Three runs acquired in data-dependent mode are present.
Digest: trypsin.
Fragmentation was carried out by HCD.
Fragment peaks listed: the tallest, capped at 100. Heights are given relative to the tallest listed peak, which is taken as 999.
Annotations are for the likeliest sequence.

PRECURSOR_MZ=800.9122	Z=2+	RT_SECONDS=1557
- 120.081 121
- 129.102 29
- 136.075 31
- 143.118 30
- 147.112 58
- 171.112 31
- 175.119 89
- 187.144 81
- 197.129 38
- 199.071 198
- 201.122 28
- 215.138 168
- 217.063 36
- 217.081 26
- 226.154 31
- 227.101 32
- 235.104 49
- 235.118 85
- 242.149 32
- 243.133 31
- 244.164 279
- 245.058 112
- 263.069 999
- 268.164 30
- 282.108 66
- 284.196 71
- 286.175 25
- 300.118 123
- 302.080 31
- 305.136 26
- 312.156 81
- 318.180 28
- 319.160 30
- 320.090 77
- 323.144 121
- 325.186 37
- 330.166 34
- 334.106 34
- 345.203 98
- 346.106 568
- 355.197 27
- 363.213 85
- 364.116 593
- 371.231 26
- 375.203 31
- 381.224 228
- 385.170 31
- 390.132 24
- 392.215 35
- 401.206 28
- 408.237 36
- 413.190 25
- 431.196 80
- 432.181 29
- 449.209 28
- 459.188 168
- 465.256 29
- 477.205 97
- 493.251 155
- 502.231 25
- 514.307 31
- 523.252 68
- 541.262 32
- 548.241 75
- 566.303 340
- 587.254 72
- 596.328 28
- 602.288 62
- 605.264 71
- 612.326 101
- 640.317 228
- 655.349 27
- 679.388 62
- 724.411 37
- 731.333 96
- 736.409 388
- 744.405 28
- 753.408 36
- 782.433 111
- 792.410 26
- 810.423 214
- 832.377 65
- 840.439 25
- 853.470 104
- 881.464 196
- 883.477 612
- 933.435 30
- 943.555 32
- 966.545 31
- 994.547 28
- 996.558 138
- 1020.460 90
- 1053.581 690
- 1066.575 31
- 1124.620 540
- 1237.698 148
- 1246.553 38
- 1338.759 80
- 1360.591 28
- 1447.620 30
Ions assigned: y(1) = 147.112; y(2) = 244.164; y(3) = 381.224; y(5) = 566.303; y(6) = 679.388; y(7) = 736.409; y(8) = 883.477; y(9) = 996.558; y(10) = 1053.581; y(11) = 1124.620; y(12) = 1237.698; y(13) = 1338.759; b(2) = 263.069; b(3) = 364.116; b(4) = 477.205; b(5) = 548.241; b(6) = 605.264; y(1)-H2O = 129.102; y(2)-H2O = 226.154; y(3)-H2O = 363.213; b(2)-CH4SO = 199.071; b(2)-H2O = 245.058; b(3)-CH4SO = 300.118; b(3)-H2O = 346.106; b(4)-H2O = 459.188; b(6)-CH4SO = 541.262; b(6)-H2O = 587.254; a(4) = 449.209; internal GI-CO = 143.118; internal GI = 171.112; internal TL-CO = 187.144; internal TL-H2O = 197.129; internal TL = 215.138; internal DT = 217.081; internal HP = 235.118; internal LAG = 242.149; internal TLA-H2O = 268.164; internal TLA = 286.175; internal DTL-H2O = 312.156; internal GIF = 318.180; internal GQH = 323.144; internal DTL = 330.166; internal GIFG = 375.203; internal DTLA = 401.206; imm. F = 120.081
Candidate: M(+15.99)DTLAGIFGIGQHPK
Certainty: confident
Chemical formula: C71H113N19O21S | Theoretical neutral mass: 1599.8079 Da | Error: +1.2 ppm | Explained intensity: 72% | Cleavages seen: 12 of 14 | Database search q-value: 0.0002 | Observed mass: 1599.810 Da | Residues whose order the peaks leave open: M1-D2, G11-Q12